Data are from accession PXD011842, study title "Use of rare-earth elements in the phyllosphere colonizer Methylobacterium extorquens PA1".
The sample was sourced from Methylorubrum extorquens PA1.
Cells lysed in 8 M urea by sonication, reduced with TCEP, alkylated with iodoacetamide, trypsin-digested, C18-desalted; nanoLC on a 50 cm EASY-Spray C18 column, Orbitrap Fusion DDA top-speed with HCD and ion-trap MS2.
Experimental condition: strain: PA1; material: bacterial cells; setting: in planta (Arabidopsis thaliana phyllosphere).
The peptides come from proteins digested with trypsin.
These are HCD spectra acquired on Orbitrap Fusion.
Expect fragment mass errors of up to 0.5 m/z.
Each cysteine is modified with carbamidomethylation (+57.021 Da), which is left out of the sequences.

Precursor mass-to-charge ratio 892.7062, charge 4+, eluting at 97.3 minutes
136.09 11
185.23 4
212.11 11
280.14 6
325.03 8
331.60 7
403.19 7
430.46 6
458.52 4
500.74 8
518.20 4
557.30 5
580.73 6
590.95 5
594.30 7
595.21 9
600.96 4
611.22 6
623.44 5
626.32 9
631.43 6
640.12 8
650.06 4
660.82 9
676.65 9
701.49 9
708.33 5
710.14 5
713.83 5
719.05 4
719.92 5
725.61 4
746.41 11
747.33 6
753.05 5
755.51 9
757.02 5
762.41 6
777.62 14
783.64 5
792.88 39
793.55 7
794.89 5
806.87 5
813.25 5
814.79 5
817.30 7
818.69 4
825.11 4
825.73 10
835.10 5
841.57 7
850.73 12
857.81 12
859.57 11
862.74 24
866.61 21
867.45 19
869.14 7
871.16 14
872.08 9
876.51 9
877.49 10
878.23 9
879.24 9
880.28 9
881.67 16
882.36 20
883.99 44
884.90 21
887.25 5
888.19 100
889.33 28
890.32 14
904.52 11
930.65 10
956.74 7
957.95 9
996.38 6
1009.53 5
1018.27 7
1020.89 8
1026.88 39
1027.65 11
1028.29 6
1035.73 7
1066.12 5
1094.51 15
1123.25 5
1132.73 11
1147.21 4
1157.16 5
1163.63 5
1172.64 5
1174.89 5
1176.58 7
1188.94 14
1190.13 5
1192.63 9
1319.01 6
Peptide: GHEGSPLVVGNIM[Oxidation]YVHTPFPNIVYALDLDQGAK
Conf.: confident
Molecular formula: C162H247N41O48S
Calculated monoisotopic mass: 3566.7868 Da
Precursor mass error: +2.5 ppm
Intensity explained: 30%
Bonds covered: 12 of 32
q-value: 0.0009
Observed mass: 3566.796 Da
Order taken from the database: G1-V8, G10-T17, P18-F19, P20-N21, V23-Y24, Q30-K33
Explained peaks: 136.09 is Y immonium | 403.19 is y4 | 518.20 is y5 | 631.43 is y6 | 746.41 is y7 | 747.33 is y7 iso1 | 755.51 is b21^3+ | 777.62 is b8 | 792.88 is b22^3+ | 859.57 is y8 | 876.51 is b9 | 888.19 is precursor-18^4+ | 904.52 is b17^2+ | 930.65 is y9 | 1026.88 is b19^2+ | 1188.94 is b22^2+ | 1192.63 is y11